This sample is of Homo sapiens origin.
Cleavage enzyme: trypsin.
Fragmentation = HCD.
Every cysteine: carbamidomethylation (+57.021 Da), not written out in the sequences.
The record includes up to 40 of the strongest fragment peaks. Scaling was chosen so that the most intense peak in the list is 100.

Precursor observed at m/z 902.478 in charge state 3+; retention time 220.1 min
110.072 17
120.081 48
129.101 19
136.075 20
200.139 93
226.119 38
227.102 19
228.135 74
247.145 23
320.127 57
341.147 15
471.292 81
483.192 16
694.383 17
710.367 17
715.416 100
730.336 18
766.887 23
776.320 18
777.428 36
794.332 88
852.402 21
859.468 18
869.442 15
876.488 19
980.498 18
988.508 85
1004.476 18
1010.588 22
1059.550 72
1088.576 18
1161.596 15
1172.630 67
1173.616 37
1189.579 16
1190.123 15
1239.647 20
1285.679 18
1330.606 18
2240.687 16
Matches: {"NIVHCDLKPENVLLASADPFPQVK via the M+1 peak": "90%"}
Modified residues: only the fixed ones | Monoisotopic mass: 2703.4054 Da | Explained intensity: 56% | Precursor neutral mass: 2704.412 Da (M+1 peak) | Order taken from the database: N1-I2, V3-L7, P9-L13, S16-D18, P19-F20, P21-K24
Identified fragments: 110.07 = imm H, 120.08 = imm F, 129.10 = y1-H2O, 200.14 = a2, 226.12 = int PQ, 227.10 = int PE, 228.14 = b2, 341.15 = int PEN, 471.29 = y4, 715.42 = y6, 852.40 = b7, 980.50 = b8, 988.51 = y9, 1059.55 = y10, 1172.63 = y11